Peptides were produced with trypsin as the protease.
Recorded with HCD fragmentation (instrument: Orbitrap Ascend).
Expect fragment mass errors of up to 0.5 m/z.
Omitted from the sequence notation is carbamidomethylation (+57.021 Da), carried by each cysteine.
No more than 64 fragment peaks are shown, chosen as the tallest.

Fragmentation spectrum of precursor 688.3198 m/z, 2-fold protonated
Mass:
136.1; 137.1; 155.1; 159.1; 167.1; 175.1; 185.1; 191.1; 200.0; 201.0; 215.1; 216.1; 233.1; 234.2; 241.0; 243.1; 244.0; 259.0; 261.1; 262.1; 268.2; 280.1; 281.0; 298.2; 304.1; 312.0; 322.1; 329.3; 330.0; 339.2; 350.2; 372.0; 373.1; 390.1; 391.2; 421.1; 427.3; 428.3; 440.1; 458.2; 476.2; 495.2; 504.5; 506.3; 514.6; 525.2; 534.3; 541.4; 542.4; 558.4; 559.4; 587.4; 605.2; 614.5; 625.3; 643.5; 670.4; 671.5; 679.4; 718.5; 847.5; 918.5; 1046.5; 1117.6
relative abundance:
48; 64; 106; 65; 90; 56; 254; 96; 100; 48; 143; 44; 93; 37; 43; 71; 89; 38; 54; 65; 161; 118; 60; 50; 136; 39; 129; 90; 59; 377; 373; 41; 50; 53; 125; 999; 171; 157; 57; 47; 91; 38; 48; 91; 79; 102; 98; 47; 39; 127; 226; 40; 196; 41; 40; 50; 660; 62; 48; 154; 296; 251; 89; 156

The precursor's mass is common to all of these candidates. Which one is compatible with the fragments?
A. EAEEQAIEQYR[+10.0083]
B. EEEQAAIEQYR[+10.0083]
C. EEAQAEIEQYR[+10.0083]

Choice C, EEAQAEIEQYR[+10.0083].

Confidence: 0.99
Assigned peaks:
ion	m/z
imm Y	136.1
y1-H2O	167.1
y1	185.1
b2-H2O	241.0
b2	259.0
b4-H2O	440.1
y3	476.2
y9++	559.4
y4-H2O	587.4
y4	605.2
precursor-H2O++	679.4
y5	718.5
y6	847.5
y7	918.5
y8	1046.5
y9	1117.6